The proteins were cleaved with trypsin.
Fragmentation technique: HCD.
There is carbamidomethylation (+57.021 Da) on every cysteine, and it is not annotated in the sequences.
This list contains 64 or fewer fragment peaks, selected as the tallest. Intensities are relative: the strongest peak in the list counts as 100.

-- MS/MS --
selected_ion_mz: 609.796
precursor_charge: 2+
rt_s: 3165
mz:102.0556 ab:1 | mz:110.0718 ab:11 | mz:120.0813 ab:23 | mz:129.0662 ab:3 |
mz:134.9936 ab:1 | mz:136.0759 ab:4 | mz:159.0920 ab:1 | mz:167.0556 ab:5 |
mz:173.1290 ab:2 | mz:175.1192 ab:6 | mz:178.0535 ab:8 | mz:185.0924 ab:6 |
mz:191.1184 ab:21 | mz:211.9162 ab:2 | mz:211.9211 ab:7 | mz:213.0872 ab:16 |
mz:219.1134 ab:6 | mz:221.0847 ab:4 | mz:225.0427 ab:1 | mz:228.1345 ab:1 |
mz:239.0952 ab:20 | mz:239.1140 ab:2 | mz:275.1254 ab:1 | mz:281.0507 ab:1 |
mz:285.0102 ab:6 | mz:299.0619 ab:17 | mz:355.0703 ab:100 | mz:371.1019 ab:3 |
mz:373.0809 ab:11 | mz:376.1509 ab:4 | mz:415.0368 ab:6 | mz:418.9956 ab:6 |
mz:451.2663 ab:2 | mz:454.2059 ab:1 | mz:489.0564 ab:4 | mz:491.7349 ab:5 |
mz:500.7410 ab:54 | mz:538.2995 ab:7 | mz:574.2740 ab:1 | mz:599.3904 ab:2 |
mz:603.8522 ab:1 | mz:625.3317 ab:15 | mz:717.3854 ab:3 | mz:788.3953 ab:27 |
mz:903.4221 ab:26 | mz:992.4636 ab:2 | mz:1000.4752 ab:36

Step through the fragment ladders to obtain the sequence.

The precursor m/z of 609.796 at charge 2+ translates to a neutral mass of 1217.577 Da.

y series read C-terminus first; origin at water plus a proton (19.018):
y1 175.1192: +156.1014 = R
y3 451.2663: +276.1471 = a gap, perhaps L/I + Y
y4 538.2995: +87.0332 = S
y5 625.3317: +87.0322 = S
y6 788.3953: +163.0636 = Y
y7 903.4221: +115.0268 = D
y8 1000.4752: +97.0531 = P
What remains between the final y ion and the whole peptide (MH+)? 218.11 = a gap, perhaps A + F

From these steps alone: <218.11>PDYSS<276.1471>R.

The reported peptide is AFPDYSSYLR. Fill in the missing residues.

The gap of 218.11 is AF, calculated 218.106.
The gap of 276.1471 is YL, calculated 276.147.
The whole peptide comes to 1217.572 Da, against 1217.577 measured.

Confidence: 99%
Peak annotations: 120.0813 [immonium F]; 136.0759 [immonium Y]; 175.1192 [y1]; 185.0924 [int PD-CO]; 191.1184 [a2]; 213.0872 [int PD]; 219.1134 [b2]; 376.1509 [int PDY]; 451.2663 [y3]; 491.7349 [y8-H2O++]; 500.7410 [y8++]; 538.2995 [y4]; 574.2740 [y9++]; 625.3317 [y5]; 788.3953 [y6]; 903.4221 [y7]; 1000.4752 [y8]